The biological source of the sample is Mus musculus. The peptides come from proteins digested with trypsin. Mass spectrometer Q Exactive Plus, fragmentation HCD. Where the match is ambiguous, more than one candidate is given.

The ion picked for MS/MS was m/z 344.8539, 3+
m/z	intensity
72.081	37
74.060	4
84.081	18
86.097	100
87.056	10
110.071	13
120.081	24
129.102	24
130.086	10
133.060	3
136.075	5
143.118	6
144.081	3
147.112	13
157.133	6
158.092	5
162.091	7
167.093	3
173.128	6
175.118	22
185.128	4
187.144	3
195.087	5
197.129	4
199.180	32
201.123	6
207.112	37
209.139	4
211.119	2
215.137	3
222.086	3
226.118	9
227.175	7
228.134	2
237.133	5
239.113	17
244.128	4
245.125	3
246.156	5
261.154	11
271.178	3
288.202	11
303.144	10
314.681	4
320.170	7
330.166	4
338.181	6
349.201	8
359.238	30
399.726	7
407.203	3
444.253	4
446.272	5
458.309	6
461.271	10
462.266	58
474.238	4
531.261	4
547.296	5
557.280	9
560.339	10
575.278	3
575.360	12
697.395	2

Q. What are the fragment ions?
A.
* 72.081 = immonium V
* 74.060 = y1^2+
* 84.081 = immonium K-NH3
* 86.097 = immonium L/I
* 87.056 = immonium N
* 110.071 = immonium H
* 120.081 = immonium F
* 129.102 = y1-H2O
* 130.086 = y1-NH3
* 147.112 = y1
* 173.128 = internal SI-CO
* 201.123 = internal SI
* 207.112 = a2
* 209.139 = internal HV-CO
* 211.119 = internal TH-CO
* 228.134 = internal IN
* 237.133 = internal HV
* 239.113 = internal TH
* 244.128 = y2-NH3
* 261.154 = y2
* 320.170 = internal THV-H2O
* 330.166 = b6^2+
* 338.181 = internal THV
* 349.201 = y6^2+
* 399.726 = y7^2+
* 461.271 = y4
* 560.339 = y5
* 697.395 = y6

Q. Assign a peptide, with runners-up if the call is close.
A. SFTHVSINK (0.99)

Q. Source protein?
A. Leucine-rich glioma-inactivated protein 1 (Lgi1, Q9JIA1), residues 524 to 532.

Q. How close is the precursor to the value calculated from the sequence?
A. The m/z should be 344.8539 in theory, so the error is -0.1 ppm.